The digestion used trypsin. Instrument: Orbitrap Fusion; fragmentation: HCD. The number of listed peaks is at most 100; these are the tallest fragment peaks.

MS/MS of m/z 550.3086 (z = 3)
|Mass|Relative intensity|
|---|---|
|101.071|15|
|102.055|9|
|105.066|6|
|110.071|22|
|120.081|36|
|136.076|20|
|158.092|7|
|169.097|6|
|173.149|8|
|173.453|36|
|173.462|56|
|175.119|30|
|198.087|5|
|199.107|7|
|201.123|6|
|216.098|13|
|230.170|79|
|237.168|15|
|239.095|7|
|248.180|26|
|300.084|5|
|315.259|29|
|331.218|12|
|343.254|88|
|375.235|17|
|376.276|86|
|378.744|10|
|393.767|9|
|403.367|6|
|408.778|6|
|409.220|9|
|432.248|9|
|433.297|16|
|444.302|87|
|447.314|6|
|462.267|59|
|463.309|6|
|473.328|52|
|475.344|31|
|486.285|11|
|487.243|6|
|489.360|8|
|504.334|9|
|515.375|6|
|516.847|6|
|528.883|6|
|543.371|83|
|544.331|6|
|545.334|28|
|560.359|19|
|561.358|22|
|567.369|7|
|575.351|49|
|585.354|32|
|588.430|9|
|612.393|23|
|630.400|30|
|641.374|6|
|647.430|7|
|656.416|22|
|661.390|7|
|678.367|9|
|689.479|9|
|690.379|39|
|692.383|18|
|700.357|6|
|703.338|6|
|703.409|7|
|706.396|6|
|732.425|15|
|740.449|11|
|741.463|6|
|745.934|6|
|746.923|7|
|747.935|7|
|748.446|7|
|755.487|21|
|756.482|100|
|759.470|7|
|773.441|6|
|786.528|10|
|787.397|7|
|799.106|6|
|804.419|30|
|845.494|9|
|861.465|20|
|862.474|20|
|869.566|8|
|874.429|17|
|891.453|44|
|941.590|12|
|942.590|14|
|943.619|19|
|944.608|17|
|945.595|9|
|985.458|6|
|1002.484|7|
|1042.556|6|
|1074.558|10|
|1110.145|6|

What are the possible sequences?
* [TMT6plex]-TLVSQSNDLSSLR [99%]

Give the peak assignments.
ion	m/z
Q immonium	101.07
y1-NH3	158.09
y1	175.12
tag ion	230.17
b1	331.22
y3	375.24
b2	444.30
y4	462.27
a3	515.38
b3	543.37
y5	575.35
b4-H2O	612.39
b4	630.40
y6	690.38
b5-H2O	740.45
y7-NH3	787.40
y7	804.42
b6	845.49
y8-NH3	874.43
y8	891.45
y9-NH3	1002.48
b8	1074.56

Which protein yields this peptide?
Sperm acrosome-associated protein 9 (SPACA9, Q96E40), residues 102 to 114.

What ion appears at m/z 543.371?
m/z 543.371, ion b3, the first 3 residues (TLV), charge 1+.

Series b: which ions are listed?
b1, b2, b3, b4, b6 and b8.

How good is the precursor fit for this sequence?
Calculated m/z: 550.3071; error: +2.7 ppm.